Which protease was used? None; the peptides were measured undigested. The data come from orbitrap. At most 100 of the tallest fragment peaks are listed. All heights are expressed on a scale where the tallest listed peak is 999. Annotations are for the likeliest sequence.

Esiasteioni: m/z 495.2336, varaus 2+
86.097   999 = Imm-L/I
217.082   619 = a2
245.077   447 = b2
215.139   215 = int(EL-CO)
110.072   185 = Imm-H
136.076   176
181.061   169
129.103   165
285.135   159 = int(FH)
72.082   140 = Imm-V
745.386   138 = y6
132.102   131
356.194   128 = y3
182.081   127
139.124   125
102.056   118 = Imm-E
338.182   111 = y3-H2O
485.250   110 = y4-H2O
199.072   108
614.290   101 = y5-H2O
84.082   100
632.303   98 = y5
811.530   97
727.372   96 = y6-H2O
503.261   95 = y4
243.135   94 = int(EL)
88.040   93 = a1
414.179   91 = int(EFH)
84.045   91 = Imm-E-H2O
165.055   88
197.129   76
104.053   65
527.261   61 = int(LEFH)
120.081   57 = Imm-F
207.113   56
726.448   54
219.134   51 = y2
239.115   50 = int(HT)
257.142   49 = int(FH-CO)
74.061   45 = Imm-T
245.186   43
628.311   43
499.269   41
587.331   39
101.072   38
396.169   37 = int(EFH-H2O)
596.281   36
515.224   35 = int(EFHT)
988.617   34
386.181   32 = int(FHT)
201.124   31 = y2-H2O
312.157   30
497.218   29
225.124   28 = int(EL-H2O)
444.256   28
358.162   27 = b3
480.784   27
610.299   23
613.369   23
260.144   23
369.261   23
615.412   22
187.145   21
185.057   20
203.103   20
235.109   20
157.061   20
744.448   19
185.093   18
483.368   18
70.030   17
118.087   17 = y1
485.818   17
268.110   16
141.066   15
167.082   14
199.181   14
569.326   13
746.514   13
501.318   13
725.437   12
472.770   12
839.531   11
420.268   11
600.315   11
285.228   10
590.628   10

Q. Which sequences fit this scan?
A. DELEFHTV 99%

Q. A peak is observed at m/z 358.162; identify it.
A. The identity of the m/z 358.162 peak is b3: the first 3 residues (DEL), charge 1+.

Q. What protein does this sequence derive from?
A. Ferredoxin-fold anticodon-binding domain-containing protein 1 (FDXACB1, Q9BRP7), residues 551 to 558.

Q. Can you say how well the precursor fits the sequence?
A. Using the theoretical m/z of 495.2324, one obtains an error of +2.5 ppm.

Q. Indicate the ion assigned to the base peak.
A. m/z 86.097 represents Imm-L/I, namely the immonium ion of leucine or isoleucine.